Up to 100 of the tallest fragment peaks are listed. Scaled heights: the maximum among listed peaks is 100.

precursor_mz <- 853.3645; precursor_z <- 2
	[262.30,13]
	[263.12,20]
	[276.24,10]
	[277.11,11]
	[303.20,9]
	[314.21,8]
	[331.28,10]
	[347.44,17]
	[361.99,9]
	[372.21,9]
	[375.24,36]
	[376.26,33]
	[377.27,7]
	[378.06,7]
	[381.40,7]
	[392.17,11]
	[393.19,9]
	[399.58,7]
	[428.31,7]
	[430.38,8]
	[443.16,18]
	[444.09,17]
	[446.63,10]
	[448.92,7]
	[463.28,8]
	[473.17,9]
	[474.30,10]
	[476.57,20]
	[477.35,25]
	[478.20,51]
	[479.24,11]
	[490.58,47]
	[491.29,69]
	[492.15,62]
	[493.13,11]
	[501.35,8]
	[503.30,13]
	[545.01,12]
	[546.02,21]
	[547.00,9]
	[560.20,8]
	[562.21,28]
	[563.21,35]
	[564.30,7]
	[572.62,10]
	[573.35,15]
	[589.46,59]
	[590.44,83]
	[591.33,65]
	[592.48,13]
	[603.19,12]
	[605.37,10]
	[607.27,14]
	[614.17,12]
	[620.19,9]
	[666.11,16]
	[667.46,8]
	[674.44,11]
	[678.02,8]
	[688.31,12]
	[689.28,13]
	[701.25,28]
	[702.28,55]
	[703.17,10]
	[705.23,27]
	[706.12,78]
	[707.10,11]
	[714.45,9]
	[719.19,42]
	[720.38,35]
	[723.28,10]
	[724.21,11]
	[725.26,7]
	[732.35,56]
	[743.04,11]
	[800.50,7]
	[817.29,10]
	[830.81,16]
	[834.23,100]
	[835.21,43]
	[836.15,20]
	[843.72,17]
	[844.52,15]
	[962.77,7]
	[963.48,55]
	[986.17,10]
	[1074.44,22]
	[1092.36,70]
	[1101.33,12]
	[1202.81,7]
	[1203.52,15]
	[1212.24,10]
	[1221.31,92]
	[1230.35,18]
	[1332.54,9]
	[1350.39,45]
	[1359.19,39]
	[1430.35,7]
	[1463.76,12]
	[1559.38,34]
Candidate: EILEEEENDEEAEK - firm, 99%
Modifications: none
Molecular formula: C69H108N16O34
Monoisotopic mass: 1704.7214 Da
Matched intensity: 29%
Backbone bonds with an ion: 12 of 13
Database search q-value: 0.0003
Species: Oryza sativa
Order not shown by the fragments: E1-I2
Peak labels: y_2+ = 276.24 | y_5+ = 605.37 | y_7+ = 834.23 | y_8+ = 963.48 | y_9+ = 1092.36 | y_10+ = 1221.31 | y_11+ = 1350.39 | y_12++ = 732.35 | b_5+ = 614.17 | b_6+ = 743.04 | b_8+ = 986.17 | b_9+ = 1101.33 | b_10+ = 1230.35 | b_11+ = 1359.19 | b_12+ = 1430.35 | b_13+ = 1559.38 | y_7-NH3+ = 817.29 | b_10-H2O+ = 1212.24 | y_7+ 13C = 835.21

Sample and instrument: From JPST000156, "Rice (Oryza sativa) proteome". Species sampled: Oryza sativa. Experimental condition: material: undifferentiated cultured cells; extract: tryptic digest; fraction: IEF fraction 1. Proteins were proteolysed with trypsin. Spectrometer: LTQ Orbitrap. MS2 resolution: low (0.5 m/z tolerance).